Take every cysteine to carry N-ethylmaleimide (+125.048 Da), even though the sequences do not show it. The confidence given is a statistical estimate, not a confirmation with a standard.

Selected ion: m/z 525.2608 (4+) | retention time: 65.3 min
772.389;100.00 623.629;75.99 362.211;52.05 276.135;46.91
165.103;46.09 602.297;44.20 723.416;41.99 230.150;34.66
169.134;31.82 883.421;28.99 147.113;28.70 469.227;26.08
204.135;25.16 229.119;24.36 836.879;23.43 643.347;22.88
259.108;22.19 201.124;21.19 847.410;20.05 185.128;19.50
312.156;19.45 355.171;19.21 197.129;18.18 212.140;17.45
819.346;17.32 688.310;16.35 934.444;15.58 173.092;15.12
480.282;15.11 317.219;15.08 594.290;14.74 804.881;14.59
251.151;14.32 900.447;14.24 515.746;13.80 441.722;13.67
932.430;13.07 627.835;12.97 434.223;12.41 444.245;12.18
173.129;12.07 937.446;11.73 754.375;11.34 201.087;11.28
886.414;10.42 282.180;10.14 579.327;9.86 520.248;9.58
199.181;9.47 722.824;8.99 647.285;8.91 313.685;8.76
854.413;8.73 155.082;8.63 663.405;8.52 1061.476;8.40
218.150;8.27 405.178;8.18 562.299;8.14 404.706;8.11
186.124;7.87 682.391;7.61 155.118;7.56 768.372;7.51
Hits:
- TKPVDLHM(+15.99)VELMEM(+15.99)QHK, 98%
Error: +4.0 ppm | Matched intensity: 24% | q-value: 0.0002 | Source protein: Chaperonin containing TCP1 subunit 6 (CCT6, Q9VXQ5) | Residues: 185-201 | Protein's organism: Drosophila melanogaster | Order not fixed by the main ion series: T1-K2, D5-L6, H7-V9, E13-H16
Labelled peaks:
  147.113 y1
  212.140 b2-H2O
  230.150 b2
  312.156 int. PVD
  562.299 int. PVDLH
  623.629 y15³⁺
  688.310 y5
  722.824 y11²⁺
  804.881 y13-CH4SO²⁺
  819.346 y6
  836.879 y13²⁺
  854.413 y14-CH4SO²⁺
  886.414 y14²⁺
  932.430 y7
  1061.476 y8
Another precursor seems to contribute: FQEYYLGK (2+), giving y2 204.135, b2 276.135, y3 317.219, b3 405.178, y4 480.282, y5 643.347, y6 772.389, y7 900.447

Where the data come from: Sample from Drosophila melanogaster. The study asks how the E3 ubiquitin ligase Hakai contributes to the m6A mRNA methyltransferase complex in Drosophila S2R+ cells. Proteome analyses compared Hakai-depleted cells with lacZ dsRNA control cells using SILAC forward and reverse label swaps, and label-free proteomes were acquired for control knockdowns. Conditions of this sample: strain: S2R+; material: cells; silac mix: Hakai knockdown (heavy) vs lacZ control knockdown (light), forward. The enzyme used for digestion was trypsin. Instrument = Q Exactive Plus; fragmentation = HCD.